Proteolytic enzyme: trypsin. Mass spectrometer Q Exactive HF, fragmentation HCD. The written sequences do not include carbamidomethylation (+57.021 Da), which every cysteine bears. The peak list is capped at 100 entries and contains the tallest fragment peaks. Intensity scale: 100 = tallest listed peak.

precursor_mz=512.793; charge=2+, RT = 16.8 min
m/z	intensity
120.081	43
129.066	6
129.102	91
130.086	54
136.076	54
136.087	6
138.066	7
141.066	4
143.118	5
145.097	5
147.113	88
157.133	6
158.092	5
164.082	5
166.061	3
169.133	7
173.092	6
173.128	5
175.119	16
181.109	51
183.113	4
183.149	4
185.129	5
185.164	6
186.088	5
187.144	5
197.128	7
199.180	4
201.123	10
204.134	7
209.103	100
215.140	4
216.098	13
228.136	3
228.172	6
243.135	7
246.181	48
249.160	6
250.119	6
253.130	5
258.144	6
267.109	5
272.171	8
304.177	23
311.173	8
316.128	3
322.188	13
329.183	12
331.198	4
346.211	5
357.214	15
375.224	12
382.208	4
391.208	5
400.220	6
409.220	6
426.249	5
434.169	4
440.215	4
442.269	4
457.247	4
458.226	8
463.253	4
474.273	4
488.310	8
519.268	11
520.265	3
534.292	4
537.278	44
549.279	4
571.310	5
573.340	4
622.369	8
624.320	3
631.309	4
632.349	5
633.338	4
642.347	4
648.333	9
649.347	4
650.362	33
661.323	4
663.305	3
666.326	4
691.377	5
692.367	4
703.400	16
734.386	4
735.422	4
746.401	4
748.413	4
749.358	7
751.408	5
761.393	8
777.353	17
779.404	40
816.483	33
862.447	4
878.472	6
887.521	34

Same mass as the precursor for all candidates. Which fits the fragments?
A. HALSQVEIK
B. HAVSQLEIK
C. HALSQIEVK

C, that is, HALSQIEVK.

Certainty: 99%
Identified fragments: y1-H2O at 129.10, y1-NH3 at 130.09, y1 at 147.11, internal AL-CO at 157.13, internal LS-CO at 173.13, a2 at 181.11, internal LS-H2O at 183.11, internal AL at 185.13, internal LS at 201.12, b2 at 209.10, internal IE-CO at 215.14, internal SQ at 216.10, y2-H2O at 228.17, internal IE at 243.14, y2 at 246.18, b3-H2O at 304.18, internal LSQ-H2O at 311.17, b3 at 322.19, internal LSQ at 329.18, y3-H2O at 357.21, y3 at 375.22, b4-H2O at 391.21, internal ALSQ at 400.22, b4 at 409.22, internal LSQI at 442.27, internal SQIE at 458.23, y4 at 488.31, b5-H2O at 519.27, b5 at 537.28, a6 at 622.37, b6-H2O at 632.35, b6-NH3 at 633.34, b6 at 650.36, y6 at 703.40, a7 at 751.41, b7-H2O at 761.39, b7 at 779.40, y7 at 816.48, b8 at 878.47, y8 at 887.52